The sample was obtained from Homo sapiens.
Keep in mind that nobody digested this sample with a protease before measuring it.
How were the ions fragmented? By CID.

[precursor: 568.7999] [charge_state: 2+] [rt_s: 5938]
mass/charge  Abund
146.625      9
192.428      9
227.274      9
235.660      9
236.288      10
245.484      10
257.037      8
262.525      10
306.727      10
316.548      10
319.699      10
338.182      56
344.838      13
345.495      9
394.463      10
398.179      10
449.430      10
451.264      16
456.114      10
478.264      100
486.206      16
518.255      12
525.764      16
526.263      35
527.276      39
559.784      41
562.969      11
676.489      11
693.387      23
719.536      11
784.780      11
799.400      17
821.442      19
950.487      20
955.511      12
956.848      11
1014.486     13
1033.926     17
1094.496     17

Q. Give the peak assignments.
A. 338.182 (y2), 451.264 (y3), 693.387 (y5), 821.442 (y6), 950.487 (y7), 799.400 (b7), 955.511 (b8), 478.264 (b8++), 559.784 (precursor-H2O++)

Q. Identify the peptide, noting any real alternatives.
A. VSEQELLRY [0.99]